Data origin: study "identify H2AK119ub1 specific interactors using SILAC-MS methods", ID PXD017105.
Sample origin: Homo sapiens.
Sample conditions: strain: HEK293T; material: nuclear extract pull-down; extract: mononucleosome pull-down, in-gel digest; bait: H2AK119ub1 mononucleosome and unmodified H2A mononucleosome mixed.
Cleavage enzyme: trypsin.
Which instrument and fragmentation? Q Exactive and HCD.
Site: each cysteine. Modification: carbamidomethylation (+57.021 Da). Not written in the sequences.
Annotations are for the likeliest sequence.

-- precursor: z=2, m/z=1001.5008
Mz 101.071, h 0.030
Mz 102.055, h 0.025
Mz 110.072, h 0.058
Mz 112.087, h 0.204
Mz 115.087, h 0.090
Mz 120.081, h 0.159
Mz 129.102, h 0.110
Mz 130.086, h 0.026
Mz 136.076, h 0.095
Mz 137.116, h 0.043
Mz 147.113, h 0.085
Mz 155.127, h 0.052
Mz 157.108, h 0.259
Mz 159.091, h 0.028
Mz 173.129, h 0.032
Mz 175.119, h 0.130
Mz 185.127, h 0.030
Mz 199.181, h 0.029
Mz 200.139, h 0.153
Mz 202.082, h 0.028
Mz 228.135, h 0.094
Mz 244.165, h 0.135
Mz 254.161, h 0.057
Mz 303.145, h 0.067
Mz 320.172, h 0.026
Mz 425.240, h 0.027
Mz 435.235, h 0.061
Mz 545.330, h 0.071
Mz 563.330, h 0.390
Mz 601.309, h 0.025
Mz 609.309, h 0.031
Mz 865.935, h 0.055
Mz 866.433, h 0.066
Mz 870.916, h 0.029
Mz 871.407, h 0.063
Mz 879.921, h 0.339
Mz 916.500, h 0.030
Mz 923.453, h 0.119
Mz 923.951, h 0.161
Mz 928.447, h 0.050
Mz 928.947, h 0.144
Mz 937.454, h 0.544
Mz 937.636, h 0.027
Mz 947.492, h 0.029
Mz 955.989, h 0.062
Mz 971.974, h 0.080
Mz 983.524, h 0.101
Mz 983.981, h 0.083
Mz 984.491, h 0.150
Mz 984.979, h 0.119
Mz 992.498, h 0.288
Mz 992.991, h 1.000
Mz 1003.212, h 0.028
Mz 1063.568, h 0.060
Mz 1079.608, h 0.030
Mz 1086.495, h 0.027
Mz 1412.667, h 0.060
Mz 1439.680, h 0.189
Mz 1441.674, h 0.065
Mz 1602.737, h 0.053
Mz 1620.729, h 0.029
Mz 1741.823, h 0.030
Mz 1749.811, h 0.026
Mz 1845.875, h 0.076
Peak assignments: 147.113 (y1), 244.165 (y2), 563.330 (y4), 1086.495 (y8), 1845.875 (y15), 923.453 (y15^2), 254.161 (b2), 916.500 (b8), 1063.568 (b9), 1439.680 (b12), 1602.737 (b13), 879.921 (b14^2), 928.447 (b15^2), 129.102 (y1-H2O), 130.086 (y1-NH3), 1741.823 (b14-NH3), 870.916 (b14-H2O^2), 871.407 (b14-NH3^2), 992.498 (precursor-H2O^2), 992.991 (precursor-NH3^2), 320.172 (internal YR), 102.055 (Imm-E), 112.087 (Imm-R-NH3), 120.081 (Imm-F), 136.076 (Imm-Y), 923.951 (y15^2 iso1)
Candidate sequences:
* RPPSAFFLFCSEYRPK	near certain, 99%
Modifications: only the fixed ones; Chemical formula: C94H136N24O23S; Precursor error: -3.0 ppm; Cleavages seen: 8 of 15; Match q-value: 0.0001; Precursor neutral mass: 2000.987 Da